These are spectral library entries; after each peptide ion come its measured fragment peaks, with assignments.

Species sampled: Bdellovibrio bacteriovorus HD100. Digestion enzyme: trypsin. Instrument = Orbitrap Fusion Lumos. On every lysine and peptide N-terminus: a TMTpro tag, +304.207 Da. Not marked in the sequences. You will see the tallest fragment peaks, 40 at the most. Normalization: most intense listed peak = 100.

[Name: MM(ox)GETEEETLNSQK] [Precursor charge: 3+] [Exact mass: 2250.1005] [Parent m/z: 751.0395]
peak	Peak m/z	RA	Ion
1	213.087	17	internal-ET-H2O
2	226.815	81
3	226.831	56
4	230.170	13
5	231.097	20	internal-ET
6	241.082	12	internal-EE-H2O
7	259.092	17	internal-EE
8	342.129	20	internal-ETE-H2O
9	353.181	11
10	360.139	23	internal-ETE
11	426.700	26
12	435.705	14
13	436.254	31	b1
14	451.320	100	y1
15	491.220	40
16	555.741	22
17	562.349	23	y2-NH3
18	579.378	47	y2
19	583.291	34	b2
20	594.332	14
21	651.841	28
22	652.346	52
23	666.409	69	y3
24	680.292	14
25	729.389	16
26	742.388	18
27	763.425	49	y4-NH3
28	769.353	80	b4
29	780.452	73	y4
30	852.387	14	b5-H2O
31	870.400	37	b5
32	876.511	15	y5-NH3
33	893.533	13	y5
34	935.447	13	b6-CH4SO
35	999.442	50	b6
36	1064.491	19	b7-CH4SO
37	1128.490	20	b7
38	1257.531	15	b8
39	1340.565	13	b9-H2O
40	1344.849	13
Probability: 95%

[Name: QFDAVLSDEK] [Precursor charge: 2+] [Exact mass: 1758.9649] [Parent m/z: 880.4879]
peak	Peak m/z	RA	Ion
1	226.811	9
2	226.827	38
3	230.171	22
4	233.180	8
5	305.214	23	intact tag
6	388.287	9
7	405.279	15	a1
8	433.273	58	b1
9	451.320	36	y1
10	500.281	7
11	552.346	8	a2
12	562.351	8	y2-H2O
13	580.363	54	y2
14	627.380	5
15	686.349	5
16	695.369	100	b3
17	766.404	59	b4
18	782.421	48	y4
19	837.477	14	a5
20	865.473	74	b5
21	871.483	17	precursor-H2O^2+
22	886.470	7
23	895.506	60	y5
24	978.558	38	b6
25	994.576	19	y6
26	1047.580	7	b7-H2O
27	1065.606	54
28	1133.480	13
29	1180.620	49	b8
30	1309.663	18	b9
31	1327.703	31	y9
32	1437.724	5
33	1455.762	9
34	1530.814	12
35	1581.819	9
36	1584.836	7
37	1587.837	6
38	1598.834	75
39	1602.845	67
40	1604.851	50
Probability: 99%

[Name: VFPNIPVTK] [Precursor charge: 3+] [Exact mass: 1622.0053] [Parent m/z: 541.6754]
peak	Peak m/z	RA	Ion
1	170.524	4
2	189.992	4
3	211.887	4
4	226.819	100
5	226.834	5
6	273.550	5
7	274.140	4
8	290.527	5
9	383.477	4
10	404.283	10	b1
11	424.316	4
12	451.318	6	y1
13	492.457	5
14	549.258	4
15	551.351	15	b2
16	552.364	12	y2
17	579.548	4
18	586.900	4
19	745.342	7
20	748.488	10	y4
21	762.443	12	b4
22	768.010	4
23	1155.821	6
24	1458.339	6
Probability: 99%